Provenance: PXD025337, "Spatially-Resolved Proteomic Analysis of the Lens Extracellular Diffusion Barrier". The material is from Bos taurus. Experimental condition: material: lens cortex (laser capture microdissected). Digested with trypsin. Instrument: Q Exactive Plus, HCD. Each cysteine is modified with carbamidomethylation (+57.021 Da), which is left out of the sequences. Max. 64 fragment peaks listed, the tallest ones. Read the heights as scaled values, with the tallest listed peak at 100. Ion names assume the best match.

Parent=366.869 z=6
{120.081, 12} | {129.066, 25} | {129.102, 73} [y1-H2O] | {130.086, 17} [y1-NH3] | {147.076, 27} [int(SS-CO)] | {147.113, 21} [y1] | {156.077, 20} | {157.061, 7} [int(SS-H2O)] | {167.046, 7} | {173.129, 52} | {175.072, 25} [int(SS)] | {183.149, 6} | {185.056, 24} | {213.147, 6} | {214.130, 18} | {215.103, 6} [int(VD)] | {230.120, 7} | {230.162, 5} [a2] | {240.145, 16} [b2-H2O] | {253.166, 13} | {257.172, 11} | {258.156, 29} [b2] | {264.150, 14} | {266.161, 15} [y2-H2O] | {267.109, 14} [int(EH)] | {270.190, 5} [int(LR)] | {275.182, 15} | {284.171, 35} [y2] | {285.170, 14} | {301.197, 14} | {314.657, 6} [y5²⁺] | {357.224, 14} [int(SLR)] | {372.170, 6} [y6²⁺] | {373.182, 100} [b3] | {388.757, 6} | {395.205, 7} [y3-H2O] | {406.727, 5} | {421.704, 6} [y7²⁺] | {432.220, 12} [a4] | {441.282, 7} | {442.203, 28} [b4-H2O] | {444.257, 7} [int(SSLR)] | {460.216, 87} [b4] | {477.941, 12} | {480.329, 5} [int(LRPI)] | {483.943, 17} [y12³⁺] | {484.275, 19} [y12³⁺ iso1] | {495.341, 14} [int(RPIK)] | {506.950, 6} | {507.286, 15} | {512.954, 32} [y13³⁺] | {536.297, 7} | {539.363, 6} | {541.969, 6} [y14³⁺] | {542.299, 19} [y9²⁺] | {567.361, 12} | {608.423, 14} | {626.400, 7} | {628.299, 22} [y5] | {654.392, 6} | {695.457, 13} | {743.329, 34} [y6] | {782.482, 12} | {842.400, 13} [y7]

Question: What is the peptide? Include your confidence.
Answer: RTDSLSSLRPIKVDSQEHK
Assignment confidence: 0.99
Lower-ranked matches: none